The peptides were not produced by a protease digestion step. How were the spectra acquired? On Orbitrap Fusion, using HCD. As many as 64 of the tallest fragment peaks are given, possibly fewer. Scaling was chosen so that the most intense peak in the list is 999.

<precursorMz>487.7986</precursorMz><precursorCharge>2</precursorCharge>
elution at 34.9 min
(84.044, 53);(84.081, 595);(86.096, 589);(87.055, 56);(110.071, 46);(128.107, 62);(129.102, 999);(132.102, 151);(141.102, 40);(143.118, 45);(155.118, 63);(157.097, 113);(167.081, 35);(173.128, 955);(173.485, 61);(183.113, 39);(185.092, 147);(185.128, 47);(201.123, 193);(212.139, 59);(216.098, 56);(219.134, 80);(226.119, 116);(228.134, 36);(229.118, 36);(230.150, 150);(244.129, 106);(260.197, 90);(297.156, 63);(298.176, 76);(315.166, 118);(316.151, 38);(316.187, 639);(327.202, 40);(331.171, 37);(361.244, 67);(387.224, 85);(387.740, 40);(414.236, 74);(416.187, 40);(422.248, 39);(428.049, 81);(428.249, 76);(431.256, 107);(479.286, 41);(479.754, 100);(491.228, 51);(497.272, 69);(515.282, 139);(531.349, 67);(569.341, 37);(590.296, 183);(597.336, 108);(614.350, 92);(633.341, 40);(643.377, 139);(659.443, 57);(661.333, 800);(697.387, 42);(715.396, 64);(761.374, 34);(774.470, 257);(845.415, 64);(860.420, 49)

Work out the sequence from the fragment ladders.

Precursor record: m/z 487.7986 | charge 2+ | neutral mass 973.583 Da.

The y series is read from the C-terminus and starts from water plus a proton (19.018):
y1 132.102: +113.084 = L/I
y2 260.197: +128.095 = K
y3 361.244: +101.047 = T
y5 531.349: +170.105 = possibly A + V, or G + L/I
y6 659.443: +128.094 = K
y7 774.470: +115.027 = D
What is left from the last y ion to MH+: 200.12 = possibly L/I + S, or T + V

b-ion series, N-terminus onward, starting at 1.007 (a proton):
b2 201.123: +200.116 = possibly L/I + S, or T + V
b3 316.151: +115.028 = D
b5 515.282: +199.131 = possibly A + K
b6 614.350: +99.068 = V
b7 715.396: +101.046 = T
Delta (MH+ - H2O - last b): 241.18 = possibly K + L/I

Joining the ladders at b 515.282 and y 531.349: 71.03 = A

That gives [200.116]DKAVTKL; these steps do not settle the rest. L = Leu or Ile.

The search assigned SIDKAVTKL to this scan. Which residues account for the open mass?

200.116: SI, 200.116 by calculation
Calculated mass 973.581 Da; observed 973.583 Da.

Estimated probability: 99%
Peak labels:
y1 132.102
y2 260.197
y3 361.244
y5 531.349
y6 659.443
y7 774.470
y7 2+ 387.740
b2 201.123
b3 316.151
b5 515.282
b6 614.350
b7 715.396
b8 2+ 422.248
b2-H2O 183.113
b5-H2O 497.272
b7-H2O 697.387
a2 173.128
precursor-NH3 2+ 479.286
internal DKA 315.166
internal DKAV 414.236
internal IDKA 428.249
immonium K-NH3 84.081
immonium L/I 86.096
Probably co-isolated: KM(ox)SQVAPSL [z=2] - y2 219.134, y3 316.187, y4 387.224, b4 491.228, b5 590.296, b6 661.333, b8 845.415